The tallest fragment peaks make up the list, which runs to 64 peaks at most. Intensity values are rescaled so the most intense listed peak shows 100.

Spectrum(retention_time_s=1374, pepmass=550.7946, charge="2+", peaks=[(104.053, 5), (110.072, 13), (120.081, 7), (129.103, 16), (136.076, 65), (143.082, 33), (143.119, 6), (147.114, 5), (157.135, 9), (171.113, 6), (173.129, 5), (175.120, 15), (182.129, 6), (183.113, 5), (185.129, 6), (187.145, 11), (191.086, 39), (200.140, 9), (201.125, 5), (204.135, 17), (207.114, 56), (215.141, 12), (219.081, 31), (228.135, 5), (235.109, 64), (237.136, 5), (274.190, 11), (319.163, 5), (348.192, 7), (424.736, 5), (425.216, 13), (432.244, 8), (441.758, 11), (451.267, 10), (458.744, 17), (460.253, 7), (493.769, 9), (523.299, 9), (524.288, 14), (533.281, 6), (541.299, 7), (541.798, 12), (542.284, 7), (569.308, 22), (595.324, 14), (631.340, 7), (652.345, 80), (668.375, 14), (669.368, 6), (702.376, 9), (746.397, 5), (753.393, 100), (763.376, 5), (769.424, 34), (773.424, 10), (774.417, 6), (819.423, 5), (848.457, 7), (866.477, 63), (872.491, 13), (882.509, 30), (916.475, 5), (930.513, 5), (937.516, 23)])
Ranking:
1. YALTGAVYSR | 0.99
Mods: none
Calculated mass: 1099.5662 Da
Error: +7.7 ppm
Matched intensity: 55%
Cleavages seen: 8 of 9
Protein match: L-glutamate gamma-semialdehyde dehydrogenase (C3Y92_01280, A0A4V0YQD7)
Location: 915-924
Peak labels: {"175.120": "y1", "425.216": "y3", "524.288": "y4", "595.324": "y5", "652.345": "y6", "753.393": "y7", "866.477": "y8", "937.516": "y9", "235.109": "b2", "348.192": "b3", "424.736": "y8-H2O(2+)", "460.253": "y9-H2O(2+)", "207.114": "a2", "542.284": "p-NH3(2+)", "143.119": "int AV-CO", "157.135": "int AL-CO", "171.113": "int AV", "185.129": "int AL", "187.145": "int LT-CO", "215.141": "int LT", "228.135": "int GAV", "136.076": "Imm-Y"}
Probably mixed in: SMLTVHIDGK, charge 2, m/z 550.80; its peaks: y1 147.114, y2 204.135, b2 219.081, y3 319.163, y5 569.308, y6 668.375, y7 769.424, y8 882.509

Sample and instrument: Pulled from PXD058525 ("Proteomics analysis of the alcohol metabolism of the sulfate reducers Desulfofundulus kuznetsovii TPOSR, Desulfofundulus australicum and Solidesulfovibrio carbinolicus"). Experimental condition: material: cells; genotype: wild type; treatment: electron donor: methanol; dose: 20 mM; medium: sulfate basal medium with cobalt and vitamin B12; time: mid-exponential phase. The protein sample was treated with trypsin for digestion. Fragment spectra were generated by HCD and measured on Orbitrap Exploris 480.